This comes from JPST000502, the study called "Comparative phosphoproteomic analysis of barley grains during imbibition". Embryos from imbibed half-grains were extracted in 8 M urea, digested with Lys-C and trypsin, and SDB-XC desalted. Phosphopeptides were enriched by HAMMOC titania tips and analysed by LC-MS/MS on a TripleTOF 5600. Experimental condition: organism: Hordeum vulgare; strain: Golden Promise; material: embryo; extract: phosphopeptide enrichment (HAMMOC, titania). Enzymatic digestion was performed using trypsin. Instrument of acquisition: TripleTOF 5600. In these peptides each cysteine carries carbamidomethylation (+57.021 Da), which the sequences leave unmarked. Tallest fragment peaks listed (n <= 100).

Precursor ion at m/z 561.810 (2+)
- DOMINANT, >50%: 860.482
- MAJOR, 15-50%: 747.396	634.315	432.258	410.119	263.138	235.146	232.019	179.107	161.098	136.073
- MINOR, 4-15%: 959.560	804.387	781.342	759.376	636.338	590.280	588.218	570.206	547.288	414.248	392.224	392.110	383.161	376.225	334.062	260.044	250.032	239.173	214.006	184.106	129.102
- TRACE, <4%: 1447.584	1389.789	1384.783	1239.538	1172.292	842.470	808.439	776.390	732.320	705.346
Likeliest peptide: YVLLSDGSLR
P(correct): 0.99
PTMs: none; Elemental formula: C50H83N13O16; Intensity explained: 60%; Order not fixed by the main ion series: G7-R10
Peaks accounted for: 860.48 = y8 | 235.15 = a2 | 634.32 = y6 | 432.26 = y4 | 747.40 = y7 | 136.07 = Y immonium | 263.14 = b2 | 547.29 = y5 | 376.23 = b3 | 959.56 = y9 | 414.25 = y4-H2O | 842.47 = y8-H2O